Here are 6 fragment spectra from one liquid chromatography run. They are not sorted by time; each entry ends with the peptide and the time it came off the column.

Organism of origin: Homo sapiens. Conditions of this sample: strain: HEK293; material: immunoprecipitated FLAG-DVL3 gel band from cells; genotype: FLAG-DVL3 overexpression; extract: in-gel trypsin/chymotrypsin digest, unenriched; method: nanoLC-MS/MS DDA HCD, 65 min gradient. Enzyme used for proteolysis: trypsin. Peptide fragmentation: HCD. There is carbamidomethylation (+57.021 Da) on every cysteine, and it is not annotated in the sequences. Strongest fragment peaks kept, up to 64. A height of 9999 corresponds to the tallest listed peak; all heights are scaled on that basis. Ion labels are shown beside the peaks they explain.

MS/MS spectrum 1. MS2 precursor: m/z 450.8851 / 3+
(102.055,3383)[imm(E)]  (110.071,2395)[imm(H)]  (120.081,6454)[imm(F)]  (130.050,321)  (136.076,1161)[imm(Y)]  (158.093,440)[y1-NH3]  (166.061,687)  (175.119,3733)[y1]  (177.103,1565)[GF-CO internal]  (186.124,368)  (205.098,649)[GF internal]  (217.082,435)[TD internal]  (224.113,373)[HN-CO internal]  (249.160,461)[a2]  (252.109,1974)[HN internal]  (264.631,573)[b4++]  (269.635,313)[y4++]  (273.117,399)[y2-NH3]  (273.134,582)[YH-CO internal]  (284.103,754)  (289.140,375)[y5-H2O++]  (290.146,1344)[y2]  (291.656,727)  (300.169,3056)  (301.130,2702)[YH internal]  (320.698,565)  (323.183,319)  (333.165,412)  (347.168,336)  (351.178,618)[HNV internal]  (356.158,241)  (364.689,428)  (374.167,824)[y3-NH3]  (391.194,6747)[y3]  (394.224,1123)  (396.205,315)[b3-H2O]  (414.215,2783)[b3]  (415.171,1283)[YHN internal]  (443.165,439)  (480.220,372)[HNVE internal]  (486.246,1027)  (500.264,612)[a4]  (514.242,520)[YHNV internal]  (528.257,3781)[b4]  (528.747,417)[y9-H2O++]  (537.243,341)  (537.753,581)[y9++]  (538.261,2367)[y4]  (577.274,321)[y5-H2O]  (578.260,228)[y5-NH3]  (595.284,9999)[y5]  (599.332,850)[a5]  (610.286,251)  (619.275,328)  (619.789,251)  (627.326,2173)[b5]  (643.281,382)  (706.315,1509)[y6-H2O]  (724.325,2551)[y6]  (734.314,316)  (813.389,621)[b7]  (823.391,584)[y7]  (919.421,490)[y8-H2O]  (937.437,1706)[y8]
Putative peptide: LYHNVEGFTDR [0.99]
Recorded at 25.7 min

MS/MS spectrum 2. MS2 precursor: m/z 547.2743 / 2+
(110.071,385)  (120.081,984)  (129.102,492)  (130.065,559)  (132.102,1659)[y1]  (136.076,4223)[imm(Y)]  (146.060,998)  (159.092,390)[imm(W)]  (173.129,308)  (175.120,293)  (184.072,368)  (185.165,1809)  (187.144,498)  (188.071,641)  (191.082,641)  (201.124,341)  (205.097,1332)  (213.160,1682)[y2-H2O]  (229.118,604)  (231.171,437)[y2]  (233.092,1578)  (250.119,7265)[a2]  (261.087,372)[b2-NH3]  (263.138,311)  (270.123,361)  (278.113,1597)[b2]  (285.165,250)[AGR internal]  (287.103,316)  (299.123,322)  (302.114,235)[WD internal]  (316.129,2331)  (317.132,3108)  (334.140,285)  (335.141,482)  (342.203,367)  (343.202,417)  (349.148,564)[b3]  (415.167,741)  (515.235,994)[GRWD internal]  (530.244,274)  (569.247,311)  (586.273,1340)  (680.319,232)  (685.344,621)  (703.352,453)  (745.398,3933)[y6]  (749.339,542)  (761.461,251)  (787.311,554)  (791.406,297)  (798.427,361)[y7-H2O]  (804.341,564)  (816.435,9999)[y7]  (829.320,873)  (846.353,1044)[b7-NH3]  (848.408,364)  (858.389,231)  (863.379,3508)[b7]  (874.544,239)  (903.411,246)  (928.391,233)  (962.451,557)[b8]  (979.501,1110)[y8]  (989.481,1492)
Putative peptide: NYAGRWDVL [0.98]
Recorded at 37.2 min

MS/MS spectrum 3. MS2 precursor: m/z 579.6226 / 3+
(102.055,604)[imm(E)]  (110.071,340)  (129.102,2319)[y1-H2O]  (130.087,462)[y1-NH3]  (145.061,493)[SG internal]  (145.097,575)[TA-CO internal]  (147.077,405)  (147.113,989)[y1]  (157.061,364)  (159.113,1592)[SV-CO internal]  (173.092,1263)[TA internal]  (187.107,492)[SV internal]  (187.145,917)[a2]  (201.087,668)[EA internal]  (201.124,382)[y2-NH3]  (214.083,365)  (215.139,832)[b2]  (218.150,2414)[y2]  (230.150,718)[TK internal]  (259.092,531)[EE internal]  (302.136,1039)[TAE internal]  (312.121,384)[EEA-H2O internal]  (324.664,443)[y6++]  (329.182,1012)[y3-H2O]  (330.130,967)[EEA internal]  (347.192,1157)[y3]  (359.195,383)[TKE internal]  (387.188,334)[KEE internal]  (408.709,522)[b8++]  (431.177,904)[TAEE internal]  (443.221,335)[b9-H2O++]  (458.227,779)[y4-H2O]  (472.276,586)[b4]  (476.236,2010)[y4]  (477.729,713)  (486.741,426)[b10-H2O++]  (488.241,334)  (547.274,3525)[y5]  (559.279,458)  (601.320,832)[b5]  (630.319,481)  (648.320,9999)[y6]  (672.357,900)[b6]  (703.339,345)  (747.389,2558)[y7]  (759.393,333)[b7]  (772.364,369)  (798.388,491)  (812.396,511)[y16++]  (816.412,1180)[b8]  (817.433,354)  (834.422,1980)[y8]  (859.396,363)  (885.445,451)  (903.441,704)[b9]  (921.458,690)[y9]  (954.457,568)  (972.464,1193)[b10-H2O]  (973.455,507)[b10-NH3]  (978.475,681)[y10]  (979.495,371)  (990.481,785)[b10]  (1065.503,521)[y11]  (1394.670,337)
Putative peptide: ITKEEASGSSVTAEEAK [0.99]
Recorded at 19.0 min

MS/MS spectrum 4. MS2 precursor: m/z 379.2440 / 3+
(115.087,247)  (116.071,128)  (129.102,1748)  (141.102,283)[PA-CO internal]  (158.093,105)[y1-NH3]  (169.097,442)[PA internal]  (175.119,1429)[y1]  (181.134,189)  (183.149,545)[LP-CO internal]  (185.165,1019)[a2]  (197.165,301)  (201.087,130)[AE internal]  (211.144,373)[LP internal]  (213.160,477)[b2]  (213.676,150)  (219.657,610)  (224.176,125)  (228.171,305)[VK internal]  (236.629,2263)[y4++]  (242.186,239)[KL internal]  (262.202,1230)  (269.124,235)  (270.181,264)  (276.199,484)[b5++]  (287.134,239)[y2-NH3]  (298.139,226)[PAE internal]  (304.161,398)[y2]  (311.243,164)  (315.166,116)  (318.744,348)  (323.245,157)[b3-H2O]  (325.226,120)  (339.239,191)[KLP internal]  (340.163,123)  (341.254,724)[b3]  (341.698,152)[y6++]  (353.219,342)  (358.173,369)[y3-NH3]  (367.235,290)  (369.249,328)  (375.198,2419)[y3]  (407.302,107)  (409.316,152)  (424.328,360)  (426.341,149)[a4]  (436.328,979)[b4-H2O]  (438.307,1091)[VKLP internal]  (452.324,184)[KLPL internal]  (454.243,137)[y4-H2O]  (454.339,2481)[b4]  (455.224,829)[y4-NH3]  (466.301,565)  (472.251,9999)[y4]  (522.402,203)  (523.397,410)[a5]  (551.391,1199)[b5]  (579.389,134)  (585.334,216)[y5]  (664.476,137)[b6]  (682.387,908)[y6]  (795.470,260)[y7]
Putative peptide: LVKLPLPAER [0.99]
Recorded at 31.8 min

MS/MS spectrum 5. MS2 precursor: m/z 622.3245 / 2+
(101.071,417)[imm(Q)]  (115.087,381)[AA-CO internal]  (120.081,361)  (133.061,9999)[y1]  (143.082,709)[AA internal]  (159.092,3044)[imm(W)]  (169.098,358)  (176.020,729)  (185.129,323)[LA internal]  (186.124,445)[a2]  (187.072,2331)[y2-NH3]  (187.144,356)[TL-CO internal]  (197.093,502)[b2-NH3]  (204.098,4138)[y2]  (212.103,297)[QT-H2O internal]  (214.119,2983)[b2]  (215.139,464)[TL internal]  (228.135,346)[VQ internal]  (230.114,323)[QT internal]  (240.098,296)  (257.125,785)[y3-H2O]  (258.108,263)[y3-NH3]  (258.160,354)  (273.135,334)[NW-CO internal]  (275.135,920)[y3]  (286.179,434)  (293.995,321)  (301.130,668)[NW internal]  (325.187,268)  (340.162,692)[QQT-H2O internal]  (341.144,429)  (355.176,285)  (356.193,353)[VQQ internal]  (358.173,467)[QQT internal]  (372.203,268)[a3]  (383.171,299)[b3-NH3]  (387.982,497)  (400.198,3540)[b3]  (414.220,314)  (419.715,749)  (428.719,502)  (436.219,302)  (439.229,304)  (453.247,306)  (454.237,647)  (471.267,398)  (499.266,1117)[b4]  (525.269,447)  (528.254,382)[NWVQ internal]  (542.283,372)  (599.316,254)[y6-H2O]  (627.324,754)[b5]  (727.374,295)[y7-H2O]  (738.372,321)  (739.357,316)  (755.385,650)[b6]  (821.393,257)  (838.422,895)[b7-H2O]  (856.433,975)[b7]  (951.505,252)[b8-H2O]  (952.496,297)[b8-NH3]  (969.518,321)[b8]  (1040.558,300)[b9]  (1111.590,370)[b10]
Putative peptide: VNWVQQTLAAN [0.99]
Recorded at 41.9 min

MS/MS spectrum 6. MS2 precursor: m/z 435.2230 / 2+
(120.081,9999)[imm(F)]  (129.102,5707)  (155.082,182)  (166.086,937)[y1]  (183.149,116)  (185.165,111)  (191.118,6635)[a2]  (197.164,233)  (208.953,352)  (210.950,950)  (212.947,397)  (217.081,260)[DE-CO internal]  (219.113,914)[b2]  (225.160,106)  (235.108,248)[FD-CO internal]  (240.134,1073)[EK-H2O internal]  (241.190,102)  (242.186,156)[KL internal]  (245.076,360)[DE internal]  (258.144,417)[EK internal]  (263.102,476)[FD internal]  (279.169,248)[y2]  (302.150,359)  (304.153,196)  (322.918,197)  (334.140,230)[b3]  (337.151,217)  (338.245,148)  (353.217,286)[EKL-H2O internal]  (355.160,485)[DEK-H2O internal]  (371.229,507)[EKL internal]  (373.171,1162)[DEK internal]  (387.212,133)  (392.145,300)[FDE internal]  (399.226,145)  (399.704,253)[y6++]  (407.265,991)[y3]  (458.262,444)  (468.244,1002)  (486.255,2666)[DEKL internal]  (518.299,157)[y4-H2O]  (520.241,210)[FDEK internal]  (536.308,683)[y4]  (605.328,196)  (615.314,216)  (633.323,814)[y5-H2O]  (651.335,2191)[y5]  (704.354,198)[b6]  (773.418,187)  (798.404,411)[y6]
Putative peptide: AFDEKLF [0.99]
Recorded at 37.2 min